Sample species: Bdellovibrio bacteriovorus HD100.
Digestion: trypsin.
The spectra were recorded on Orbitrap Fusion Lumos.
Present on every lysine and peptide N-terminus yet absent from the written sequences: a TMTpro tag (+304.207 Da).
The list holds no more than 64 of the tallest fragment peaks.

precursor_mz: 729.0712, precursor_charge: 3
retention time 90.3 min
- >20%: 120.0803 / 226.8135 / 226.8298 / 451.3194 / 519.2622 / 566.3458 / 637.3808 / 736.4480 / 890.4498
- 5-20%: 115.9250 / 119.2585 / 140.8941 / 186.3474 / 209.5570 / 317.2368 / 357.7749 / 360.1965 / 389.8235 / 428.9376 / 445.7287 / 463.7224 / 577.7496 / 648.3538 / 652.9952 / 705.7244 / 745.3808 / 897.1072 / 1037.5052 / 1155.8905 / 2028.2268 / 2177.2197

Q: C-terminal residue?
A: Lysine (K).

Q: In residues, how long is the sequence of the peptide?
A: 15 residues.

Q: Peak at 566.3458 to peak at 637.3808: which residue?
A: It works out to 71.0350, which fits alanine (A) (residue mass 71.0371).

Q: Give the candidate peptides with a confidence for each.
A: VEDAGNFLDALVADK
Confidence in the match: 0.99
Other possibilities: none in contention

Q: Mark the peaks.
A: 120.08 is imm. F; 451.32 is y1; 566.35 is y2; 637.38 is y3; 648.35 is b3; 736.45 is y4; 890.45 is b6; 1037.51 is b7

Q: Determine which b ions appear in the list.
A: b3, b6 and b7.

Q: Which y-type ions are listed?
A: y1, y2, y3 and y4.